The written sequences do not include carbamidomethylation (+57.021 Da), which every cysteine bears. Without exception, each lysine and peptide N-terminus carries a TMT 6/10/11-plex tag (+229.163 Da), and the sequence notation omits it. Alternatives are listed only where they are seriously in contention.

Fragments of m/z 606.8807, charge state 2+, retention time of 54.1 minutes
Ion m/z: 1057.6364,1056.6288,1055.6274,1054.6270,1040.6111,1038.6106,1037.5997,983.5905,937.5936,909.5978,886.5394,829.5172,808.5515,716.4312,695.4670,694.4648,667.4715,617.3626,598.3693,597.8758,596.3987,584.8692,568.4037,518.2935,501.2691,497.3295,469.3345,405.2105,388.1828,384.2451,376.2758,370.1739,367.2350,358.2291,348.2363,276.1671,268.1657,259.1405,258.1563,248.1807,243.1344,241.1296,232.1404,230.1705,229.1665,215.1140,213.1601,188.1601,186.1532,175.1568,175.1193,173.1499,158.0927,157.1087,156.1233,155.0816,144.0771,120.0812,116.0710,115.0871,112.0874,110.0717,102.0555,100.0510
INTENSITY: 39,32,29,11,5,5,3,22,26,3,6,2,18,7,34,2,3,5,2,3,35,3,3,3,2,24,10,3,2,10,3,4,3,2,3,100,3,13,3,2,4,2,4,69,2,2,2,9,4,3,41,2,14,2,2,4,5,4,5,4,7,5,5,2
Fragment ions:
* 102.0555 = immonium E
* 112.0874 = immonium R-NH3
* 157.1087 = y1-H2O
* 158.0927 = y1-NH3
* 175.1193 = y1
* 213.1601 = internal IV
* 230.1705 = intact tag
* 243.1344 = internal LE
* 258.1563 = y2-H2O
* 259.1405 = y2-NH3
* 276.1671 = y2
* 384.2451 = b2
* 388.1828 = y3-NH3
* 405.2105 = y3
* 469.3345 = a3
* 497.3295 = b3
* 501.2691 = y4-NH3
* 518.2935 = y4
* 568.4037 = a4
* 596.3987 = b4
* 597.8758 = p-H2O 2+
* 598.3693 = p-NH3 2+
* 617.3626 = y5
* 667.4715 = a5
* 695.4670 = b5
* 716.4312 = y6
* 808.5515 = b6
* 829.5172 = y7
* 886.5394 = y8
* 909.5978 = a7
* 937.5936 = b7
Possible peptides:
1. PGIVVLETR [firm]
Modifications: only the fixed ones | Molecular formula: C52[13C]4H98N13[15N]O15 | Error: +2.3 ppm | Share of listed intensity explained: 67% | Bonds covered: 8 of 8 | From protein: Eukaryotic translation elongation factor 2 (EEF2, A0A669D405) | Protein positions: 831-839 | Measured neutral mass: 1211.747 Da | Order taken from the database: none

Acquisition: The sample was sourced from Oreochromis niloticus niloticus. Recorded for this sample: fraction: 5. Protease for the digest: trypsin. Spectra were recorded on Q Exactive using HCD fragmentation.